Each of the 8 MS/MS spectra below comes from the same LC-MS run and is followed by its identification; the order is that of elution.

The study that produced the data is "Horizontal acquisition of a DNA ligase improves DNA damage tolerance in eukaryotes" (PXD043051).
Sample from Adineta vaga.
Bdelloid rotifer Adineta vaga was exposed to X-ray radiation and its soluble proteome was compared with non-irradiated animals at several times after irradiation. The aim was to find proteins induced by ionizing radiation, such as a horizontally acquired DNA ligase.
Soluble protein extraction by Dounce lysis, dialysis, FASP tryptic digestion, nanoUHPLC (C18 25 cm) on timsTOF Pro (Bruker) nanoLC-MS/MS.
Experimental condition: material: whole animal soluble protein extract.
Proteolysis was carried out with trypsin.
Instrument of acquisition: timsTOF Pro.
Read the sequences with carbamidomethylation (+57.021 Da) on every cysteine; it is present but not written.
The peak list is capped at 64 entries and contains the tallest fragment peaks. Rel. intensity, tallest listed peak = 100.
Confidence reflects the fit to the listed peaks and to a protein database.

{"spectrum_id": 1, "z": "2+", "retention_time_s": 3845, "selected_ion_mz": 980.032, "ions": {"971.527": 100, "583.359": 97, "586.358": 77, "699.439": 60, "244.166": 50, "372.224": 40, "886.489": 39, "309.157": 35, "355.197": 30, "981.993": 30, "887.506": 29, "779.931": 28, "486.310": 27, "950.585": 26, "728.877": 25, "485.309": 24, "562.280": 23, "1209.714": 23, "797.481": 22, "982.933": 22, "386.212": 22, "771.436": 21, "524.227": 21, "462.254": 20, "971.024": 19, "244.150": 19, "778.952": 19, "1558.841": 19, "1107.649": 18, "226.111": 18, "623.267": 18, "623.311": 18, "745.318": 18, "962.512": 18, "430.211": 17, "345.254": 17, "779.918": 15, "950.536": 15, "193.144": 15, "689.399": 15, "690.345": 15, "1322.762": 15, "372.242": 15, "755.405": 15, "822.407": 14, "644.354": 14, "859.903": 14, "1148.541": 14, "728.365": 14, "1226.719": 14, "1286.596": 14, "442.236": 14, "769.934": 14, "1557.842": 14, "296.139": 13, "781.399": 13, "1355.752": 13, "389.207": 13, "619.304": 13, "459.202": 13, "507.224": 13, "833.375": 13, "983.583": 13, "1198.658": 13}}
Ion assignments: 244.166 = y2 +PK, 372.224 = y3 +Q, 485.309 = y4 +I, 586.358 = y5 +T, 699.439 = y6 +L, 1107.649 = y10, 1322.762 = y12 +NT, 355.197 = y3-17, 619.304 = b6-18, 728.877 = b14-18^2, 971.024 = parent-18^2, 971.527 = parent-17^2, 389.207 = internal STIS
Best hit: TSTISFNTASHLLTIQPK
Probability: 90%

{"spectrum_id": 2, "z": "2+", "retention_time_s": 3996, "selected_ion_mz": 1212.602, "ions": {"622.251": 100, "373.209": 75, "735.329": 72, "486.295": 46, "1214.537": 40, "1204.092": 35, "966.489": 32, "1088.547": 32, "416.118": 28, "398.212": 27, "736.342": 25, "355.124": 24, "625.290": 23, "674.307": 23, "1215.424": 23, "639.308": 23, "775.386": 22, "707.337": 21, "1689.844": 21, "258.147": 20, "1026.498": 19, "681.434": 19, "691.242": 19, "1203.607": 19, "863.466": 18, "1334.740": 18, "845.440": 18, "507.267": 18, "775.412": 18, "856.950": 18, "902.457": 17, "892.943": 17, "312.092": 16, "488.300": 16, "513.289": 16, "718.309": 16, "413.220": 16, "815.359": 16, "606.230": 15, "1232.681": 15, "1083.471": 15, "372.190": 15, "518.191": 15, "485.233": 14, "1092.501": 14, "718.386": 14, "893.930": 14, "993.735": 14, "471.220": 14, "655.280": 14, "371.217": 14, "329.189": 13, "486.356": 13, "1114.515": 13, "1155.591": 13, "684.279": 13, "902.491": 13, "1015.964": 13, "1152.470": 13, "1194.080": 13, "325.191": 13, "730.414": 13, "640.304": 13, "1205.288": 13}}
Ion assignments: 373.209 = y3 +PEK, 486.295 = y4 +L, 1334.740 = y11, 1689.844 = y14 +PEE, 845.440 = y14^2, 966.489 = y16^2 +EL, 622.251 = b5, 735.329 = b6 +L, 1026.498 = b17^2, 258.147 = y2-18, 718.309 = b6-17, 815.359 = b7-17, 655.280 = b11-17^2, 707.337 = a6, 1203.607 = parent-18^2, 1204.092 = parent-17^2, 485.233 = internal NQEL
Best hit: SYNQELPEEVHEQLEILPEK
Probability: 90%

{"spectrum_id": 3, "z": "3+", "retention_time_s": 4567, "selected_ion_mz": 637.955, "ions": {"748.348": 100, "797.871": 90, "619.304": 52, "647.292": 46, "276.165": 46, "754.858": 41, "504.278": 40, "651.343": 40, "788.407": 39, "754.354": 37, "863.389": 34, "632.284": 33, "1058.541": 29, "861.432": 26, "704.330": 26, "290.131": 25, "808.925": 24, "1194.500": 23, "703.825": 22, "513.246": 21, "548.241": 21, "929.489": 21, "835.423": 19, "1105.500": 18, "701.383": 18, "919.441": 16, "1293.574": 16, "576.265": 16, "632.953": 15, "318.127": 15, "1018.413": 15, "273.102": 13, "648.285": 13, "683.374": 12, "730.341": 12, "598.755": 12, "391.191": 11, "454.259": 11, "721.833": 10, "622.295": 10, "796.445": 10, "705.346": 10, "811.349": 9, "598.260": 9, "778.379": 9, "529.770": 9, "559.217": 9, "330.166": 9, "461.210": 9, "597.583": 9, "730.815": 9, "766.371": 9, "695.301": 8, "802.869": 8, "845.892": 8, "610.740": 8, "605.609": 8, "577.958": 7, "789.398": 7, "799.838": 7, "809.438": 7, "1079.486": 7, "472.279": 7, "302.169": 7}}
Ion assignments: 276.165 = y2 +TR, 391.191 = y3 +D, 504.278 = y4 +I, 651.343 = y5 +F, 788.407 = y6 +H, 919.441 = y7 +M, 1079.486 = y8 +C, 1194.500 = y9 +D, 1293.574 = y10 +V, 647.292 = y10^2, 703.825 = y11^2 +I, 754.354 = y12^2 +T, 797.871 = y13^2 +S, 863.389 = y14^2 +M, 318.127 = b2 +WM, 290.131 = a2, 632.284 = parent-17^3, 302.169 = internal STI, 330.166 = internal IDT, 513.246 = internal HFID, 704.330 = y11^2 iso1, 754.858 = y12^2 iso1
Best hit: WMSTIVDCMHFIDTR
Probability: 99%

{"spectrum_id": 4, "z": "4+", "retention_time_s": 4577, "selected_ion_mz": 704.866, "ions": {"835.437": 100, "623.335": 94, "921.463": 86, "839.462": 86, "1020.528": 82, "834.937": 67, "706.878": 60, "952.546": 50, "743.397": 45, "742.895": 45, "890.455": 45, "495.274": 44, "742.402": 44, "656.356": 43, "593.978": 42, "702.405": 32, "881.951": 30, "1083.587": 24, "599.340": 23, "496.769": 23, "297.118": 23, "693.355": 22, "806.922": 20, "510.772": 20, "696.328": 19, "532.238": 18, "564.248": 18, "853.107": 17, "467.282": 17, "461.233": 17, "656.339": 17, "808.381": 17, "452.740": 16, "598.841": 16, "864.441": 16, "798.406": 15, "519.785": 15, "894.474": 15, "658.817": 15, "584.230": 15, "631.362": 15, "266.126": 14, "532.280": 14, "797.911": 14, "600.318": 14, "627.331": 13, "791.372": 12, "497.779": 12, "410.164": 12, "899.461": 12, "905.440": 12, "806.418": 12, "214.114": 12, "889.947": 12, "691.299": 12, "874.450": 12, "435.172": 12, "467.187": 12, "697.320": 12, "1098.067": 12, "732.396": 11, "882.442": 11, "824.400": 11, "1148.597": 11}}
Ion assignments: 631.362 = y5, 702.405 = y6 +A, 839.462 = y7 +H, 952.546 = y8 +I, 1083.587 = y9 +M, 598.841 = y10^2 +I, 656.356 = y11^2 +D, 706.878 = y12^2 +T, 742.402 = y13^2 +A, 495.274 = y13^3, 806.418 = y14^2 +Q, 834.937 = y15^2 +G, 656.339 = y18^3 +GIQ, 1020.528 = b10, 510.772 = b10^2, 1148.597 = b11 +Q, 797.911 = y14-17^2, 889.947 = y16-18^2, 890.455 = y16-17^2, 658.817 = b13-17^2, 266.126 = internal HQ, 467.187 = internal HAEE, 798.406 = y14-17^2 iso1, 806.922 = y14^2 iso1, 835.437 = y15^2 iso1
Best hit: IMVHQPSGGIQGQATDIMIHAEEIIK
Probability: 99%

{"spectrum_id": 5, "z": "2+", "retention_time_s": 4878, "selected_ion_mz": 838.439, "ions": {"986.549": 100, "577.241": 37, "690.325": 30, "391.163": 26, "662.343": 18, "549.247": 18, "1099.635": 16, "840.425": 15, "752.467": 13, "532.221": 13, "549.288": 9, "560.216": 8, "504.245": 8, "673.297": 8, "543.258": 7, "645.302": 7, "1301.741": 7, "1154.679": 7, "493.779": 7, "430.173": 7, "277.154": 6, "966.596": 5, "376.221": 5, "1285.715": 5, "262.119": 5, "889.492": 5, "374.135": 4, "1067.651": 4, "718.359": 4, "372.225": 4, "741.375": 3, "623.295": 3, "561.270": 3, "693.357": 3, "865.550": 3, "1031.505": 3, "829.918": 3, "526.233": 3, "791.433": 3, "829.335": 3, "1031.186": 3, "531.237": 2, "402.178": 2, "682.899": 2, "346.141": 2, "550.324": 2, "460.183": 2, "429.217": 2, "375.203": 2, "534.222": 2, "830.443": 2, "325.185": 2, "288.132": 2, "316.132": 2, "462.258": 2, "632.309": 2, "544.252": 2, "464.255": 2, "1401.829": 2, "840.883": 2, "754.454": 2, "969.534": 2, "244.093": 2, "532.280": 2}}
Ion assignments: 462.258 = y4, 549.288 = y5 +S, 889.492 = y8 +NII, 986.549 = y9 +P, 493.779 = y9^2, 1099.635 = y10 +I, 550.324 = y10^2, 1285.715 = y11 +W, 262.119 = b2 +FN, 391.163 = b3 +E, 577.241 = b4 +W, 690.325 = b5 +I, 969.534 = y9-17, 374.135 = b3-17, 560.216 = b4-17, 673.297 = b5-17, 549.247 = a4, 829.918 = parent-17^2, 244.093 = internal NE, 288.132 = internal EW-28, 316.132 = internal EW, 325.185 = internal IPN, 430.173 = internal NEW, 543.258 = internal NEWI
Best hit: FNEWIPNIISSEVK
Probability: 99%
Likely co-fragmented peptide: IYVFSTTLPIAVAPGK/2 at m/z 838.99, with 277.154 = b2, 372.225 = y4, 376.221 = b3, 752.467 = y8, 865.550 = y9, 966.596 = y10, 1067.651 = y11, 1154.679 = y12, 1301.741 = y13

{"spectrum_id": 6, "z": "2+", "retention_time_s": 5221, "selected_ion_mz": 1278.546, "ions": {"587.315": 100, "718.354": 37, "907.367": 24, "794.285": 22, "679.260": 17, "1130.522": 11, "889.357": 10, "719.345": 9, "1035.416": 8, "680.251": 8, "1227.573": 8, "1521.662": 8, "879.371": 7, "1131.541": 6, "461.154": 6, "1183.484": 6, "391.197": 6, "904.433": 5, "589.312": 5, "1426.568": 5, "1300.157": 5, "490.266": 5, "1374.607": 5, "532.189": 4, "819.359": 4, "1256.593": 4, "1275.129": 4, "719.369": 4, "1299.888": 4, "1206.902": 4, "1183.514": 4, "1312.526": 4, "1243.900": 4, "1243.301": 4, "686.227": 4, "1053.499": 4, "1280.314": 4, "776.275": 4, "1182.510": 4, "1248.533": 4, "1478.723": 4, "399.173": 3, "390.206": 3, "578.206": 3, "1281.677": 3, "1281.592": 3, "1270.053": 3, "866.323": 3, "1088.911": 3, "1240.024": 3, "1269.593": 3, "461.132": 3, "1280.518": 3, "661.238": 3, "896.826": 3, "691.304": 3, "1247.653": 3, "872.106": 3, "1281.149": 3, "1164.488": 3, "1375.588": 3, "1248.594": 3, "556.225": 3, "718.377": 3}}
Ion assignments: 391.197 = y3 +SER, 490.266 = y4 +V, 587.315 = y5 +P, 718.354 = y6 +M, 904.433 = y7 +W, 1130.522 = y9 +PE, 1374.607 = y11 +ED, 1521.662 = y12 +F, 461.154 = b4, 679.260 = b6 +FA, 794.285 = b7 +D, 907.367 = b8 +I, 1035.416 = b9 +Q, 1182.510 = b10 +F, 1426.568 = b12 +ED, 661.238 = b6-18, 776.275 = b7-18, 889.357 = b8-18, 1164.488 = b10-18, 879.371 = a8, 1270.053 = parent-17^2, 1183.514 = b10 iso1
Best hit: SEDEFADIQFEDPEWMPVSER
Probability: 99%

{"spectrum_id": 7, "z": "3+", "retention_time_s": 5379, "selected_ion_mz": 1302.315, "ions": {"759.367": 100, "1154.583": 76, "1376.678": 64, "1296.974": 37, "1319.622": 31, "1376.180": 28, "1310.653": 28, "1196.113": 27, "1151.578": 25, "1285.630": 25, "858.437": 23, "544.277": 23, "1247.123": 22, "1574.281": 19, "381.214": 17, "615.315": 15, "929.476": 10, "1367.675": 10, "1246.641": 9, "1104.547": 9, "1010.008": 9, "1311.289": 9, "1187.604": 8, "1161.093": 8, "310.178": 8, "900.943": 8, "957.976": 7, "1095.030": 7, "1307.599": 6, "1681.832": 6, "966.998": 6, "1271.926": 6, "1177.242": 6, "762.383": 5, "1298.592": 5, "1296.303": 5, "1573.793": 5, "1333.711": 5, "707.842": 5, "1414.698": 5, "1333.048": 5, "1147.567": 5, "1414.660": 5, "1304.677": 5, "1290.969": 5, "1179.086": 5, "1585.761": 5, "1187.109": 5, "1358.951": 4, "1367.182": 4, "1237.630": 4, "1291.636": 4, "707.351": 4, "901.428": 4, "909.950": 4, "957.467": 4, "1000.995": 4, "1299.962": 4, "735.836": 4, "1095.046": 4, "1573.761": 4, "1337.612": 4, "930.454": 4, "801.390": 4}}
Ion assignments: 310.178 = y2 +YK, 381.214 = y3 +A, 544.277 = y4 +Y, 615.315 = y5 +A, 759.367 = y7 +GS, 858.437 = y8 +V, 929.476 = y9 +A, 1154.583 = y11 +PQ, 1285.630 = y12 +M, 707.351 = y13^2 +Q, 1585.761 = y15 +AT, 909.950 = b17^2, 1010.008 = b19^2 +IS, 1196.113 = b23^2, 1246.641 = b24^2 +T, 1310.653 = b25^2 +Q, 1376.180 = b26^2 +M, 1573.793 = b30^2, 1681.832 = y16-17, 900.943 = b17-18^2, 901.428 = b17-17^2, 957.976 = b18-17^2, 1000.995 = b19-18^2, 1095.046 = b21-18^2, 1151.578 = b22-18^2, 1187.109 = b23-18^2, 1187.604 = b23-17^2, 1237.630 = b24-18^2, 1367.182 = b26-18^2, 1367.675 = b26-17^2, 1296.303 = parent-18^3, 1376.678 = b26^2 iso1
Best hit: GVQMPVHYGSTNLSFVTISSTLATQMPQAVGSAYAYK
Probability: 90%

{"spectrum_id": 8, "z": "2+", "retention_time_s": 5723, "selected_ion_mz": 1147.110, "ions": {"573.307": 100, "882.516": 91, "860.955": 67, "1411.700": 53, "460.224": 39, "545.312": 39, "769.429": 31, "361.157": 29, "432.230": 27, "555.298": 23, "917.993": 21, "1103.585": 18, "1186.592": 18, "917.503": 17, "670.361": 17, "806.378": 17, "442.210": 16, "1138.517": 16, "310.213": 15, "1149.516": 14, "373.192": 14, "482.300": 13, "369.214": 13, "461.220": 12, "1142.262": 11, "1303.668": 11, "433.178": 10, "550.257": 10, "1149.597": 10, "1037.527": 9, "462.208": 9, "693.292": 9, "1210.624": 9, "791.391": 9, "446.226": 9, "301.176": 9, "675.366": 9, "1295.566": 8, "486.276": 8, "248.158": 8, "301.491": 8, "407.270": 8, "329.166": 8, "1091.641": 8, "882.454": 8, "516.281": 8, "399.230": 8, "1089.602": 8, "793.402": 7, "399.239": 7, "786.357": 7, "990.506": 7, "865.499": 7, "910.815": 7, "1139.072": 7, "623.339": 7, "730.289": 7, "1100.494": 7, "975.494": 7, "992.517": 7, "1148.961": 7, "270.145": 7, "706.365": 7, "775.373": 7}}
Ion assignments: 1186.592 = y10, 1411.700 = y12 +PQ, 706.365 = y12^2, 860.955 = y15^2 +PVL, 917.503 = y16^2 +L, 1103.585 = y19^2 +LCV, 361.157 = b3 +SLC, 460.224 = b4 +V, 573.307 = b5 +L, 670.361 = b6 +P, 769.429 = b7 +V, 882.516 = b8 +L, 442.210 = b4-18, 555.298 = b5-18, 1089.602 = b10-18, 432.230 = a4, 545.312 = a5, 310.213 = internal VLP, 373.192 = internal LCV, 407.270 = internal PVLP, 486.276 = internal LCVL
Best hit: SLCVLPVLPQPDNLSAWIDR
Probability: 90%